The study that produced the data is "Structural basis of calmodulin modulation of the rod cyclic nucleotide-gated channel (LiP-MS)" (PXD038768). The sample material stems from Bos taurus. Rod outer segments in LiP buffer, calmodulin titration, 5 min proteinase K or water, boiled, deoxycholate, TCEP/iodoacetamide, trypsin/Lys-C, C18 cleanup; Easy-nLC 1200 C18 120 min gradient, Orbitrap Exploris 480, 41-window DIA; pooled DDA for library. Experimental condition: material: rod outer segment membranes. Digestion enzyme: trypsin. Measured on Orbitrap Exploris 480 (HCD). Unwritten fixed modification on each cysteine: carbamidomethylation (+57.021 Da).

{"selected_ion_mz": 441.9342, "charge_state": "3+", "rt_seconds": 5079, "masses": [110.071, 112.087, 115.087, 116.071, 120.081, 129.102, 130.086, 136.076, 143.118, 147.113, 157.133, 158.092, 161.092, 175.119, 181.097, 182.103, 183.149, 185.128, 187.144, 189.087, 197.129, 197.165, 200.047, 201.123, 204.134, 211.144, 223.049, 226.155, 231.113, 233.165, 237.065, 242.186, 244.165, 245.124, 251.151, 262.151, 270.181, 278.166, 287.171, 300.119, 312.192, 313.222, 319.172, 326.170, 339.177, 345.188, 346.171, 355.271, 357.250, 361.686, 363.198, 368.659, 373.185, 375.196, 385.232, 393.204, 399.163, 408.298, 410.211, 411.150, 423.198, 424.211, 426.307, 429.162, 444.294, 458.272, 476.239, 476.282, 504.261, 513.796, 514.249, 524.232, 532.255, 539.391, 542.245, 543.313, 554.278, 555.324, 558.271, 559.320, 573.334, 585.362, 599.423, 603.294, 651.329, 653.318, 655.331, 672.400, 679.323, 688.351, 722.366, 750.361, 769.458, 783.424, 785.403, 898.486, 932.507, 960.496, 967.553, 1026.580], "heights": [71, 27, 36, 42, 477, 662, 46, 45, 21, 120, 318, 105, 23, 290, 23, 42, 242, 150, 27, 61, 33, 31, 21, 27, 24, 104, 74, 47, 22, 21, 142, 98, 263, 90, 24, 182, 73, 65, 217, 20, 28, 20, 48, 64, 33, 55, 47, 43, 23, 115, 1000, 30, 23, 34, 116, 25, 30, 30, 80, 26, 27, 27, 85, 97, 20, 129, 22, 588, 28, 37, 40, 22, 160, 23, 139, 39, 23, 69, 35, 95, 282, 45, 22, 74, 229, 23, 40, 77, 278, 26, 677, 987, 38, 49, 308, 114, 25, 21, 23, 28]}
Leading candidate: LAIKLPDSEIPK
Match probability: 99%
PTMs: none; Monoisotopic mass: 1322.7810 Da; Intensity explained: 21%; Bond coverage: 8 of 11; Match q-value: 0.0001; Protein's organism: Bos taurus; Stretches of unproven order: L1-A2, D7-E9
Fragment matches:
129.102: y1-H2O+
130.086: y1-NH3+
147.113: y1+
157.133: a2+
185.128: b2+
226.155: y2-H2O+
244.165: y2+
357.250: y3+
393.204: y7++
408.298: b4-H2O+
426.307: b4+
513.796: y9++
539.391: b5+
688.351: y6+
785.403: y7+
898.486: y8+
967.553: b9+
1026.580: y9+